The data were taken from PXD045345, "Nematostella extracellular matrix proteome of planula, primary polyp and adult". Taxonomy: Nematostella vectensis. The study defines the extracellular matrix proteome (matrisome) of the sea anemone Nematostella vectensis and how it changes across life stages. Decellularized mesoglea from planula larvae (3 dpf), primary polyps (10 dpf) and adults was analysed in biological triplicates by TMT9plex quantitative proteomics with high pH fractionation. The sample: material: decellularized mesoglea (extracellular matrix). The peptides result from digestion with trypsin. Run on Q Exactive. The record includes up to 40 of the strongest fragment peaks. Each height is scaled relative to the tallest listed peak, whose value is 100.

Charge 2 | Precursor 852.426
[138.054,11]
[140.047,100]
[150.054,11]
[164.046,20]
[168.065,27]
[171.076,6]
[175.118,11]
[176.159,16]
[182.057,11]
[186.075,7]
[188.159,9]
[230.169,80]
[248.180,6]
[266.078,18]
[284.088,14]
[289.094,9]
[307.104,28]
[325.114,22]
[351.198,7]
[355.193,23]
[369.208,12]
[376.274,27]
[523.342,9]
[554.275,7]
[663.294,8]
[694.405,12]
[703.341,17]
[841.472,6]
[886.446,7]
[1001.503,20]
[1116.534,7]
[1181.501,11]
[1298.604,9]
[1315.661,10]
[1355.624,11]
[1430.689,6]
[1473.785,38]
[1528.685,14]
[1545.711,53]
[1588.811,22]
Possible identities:
1) DDK[+229.1629]DC[+57.0215]FGNFK[+229.1629], probability 0.99
Mods: a TMT 6/10/11-plex tag on K3, carbamidomethylation on C5 and a TMT 6/10/11-plex tag on K10 | Elemental formula: C69[13C]8H116N16[15N]2O23S | Calculated monoisotopic mass: 1702.8391 Da | Bonds covered: 8 of 9 | Organism: Nematostella vectensis | Order not fixed by the main ion series: G7-N8
Peak identities: y1 376.274; y2 523.342; y4 694.405; y5 841.472; y6 1001.503; y7 1116.534; y8 1473.785; y9 1588.811; b4 703.341; b8 1181.501; cleaved tag 230.169